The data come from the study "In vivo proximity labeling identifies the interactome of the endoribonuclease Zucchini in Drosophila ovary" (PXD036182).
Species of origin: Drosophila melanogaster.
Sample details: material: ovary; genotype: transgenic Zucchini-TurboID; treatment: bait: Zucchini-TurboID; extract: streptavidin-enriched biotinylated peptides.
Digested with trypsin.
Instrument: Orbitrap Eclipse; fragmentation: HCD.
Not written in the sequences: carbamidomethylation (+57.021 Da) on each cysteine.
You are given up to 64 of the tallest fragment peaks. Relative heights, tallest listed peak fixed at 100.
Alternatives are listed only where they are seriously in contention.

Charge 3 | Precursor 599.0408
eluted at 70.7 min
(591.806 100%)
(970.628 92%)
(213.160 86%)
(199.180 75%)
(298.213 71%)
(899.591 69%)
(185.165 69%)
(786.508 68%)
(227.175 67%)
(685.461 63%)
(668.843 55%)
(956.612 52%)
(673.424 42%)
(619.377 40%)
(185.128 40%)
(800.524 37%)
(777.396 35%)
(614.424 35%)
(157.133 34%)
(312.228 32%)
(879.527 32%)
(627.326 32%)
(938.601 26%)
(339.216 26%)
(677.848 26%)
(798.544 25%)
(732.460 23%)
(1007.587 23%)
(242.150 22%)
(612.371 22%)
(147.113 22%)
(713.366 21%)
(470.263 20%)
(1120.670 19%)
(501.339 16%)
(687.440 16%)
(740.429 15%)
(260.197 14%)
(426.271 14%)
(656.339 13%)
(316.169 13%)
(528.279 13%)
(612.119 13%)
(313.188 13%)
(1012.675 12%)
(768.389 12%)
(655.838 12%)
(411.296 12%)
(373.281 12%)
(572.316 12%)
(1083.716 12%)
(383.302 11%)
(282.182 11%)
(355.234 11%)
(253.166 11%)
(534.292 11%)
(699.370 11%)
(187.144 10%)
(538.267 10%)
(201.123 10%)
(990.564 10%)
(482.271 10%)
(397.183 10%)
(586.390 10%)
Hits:
#1 VLVLGGSGGVGTLAIQILK [0.99]
Calculated mass: 1794.0979 Da
Error: +1.5 ppm
Matched intensity: 31%
Bond coverage: 12 of 18
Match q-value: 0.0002
Protein: NAD(P)H oxidoreductase RTN4IP1, mitochondrial (Rtn4ip1, Q8IPZ3)
Residues whose order the peaks leave open: V1-L2, L4-G9
Fragment matches:
- 147.113: y1
- 260.197: y2
- 373.281: y3
- 187.144: y3^2
- 501.339: y4
- 614.424: y5
- 685.461: y6
- 798.544: y7
- 899.591: y8
- 956.612: y9
- 213.160: b2
- 312.228: b3
- 740.429: b9
- 938.601: y9-H2O
- 185.165: a2
- 313.188: int. AIQ
- 355.234: int. IQI
- 426.271: int. LAIQ
Another precursor seems to contribute: LLAILSLNIVK/2 at m/z 598.90, with b2 227.175, b3 298.213, b4 411.296, y5 586.390, y6 673.424, y7 786.508, y9 970.628, y10 1083.716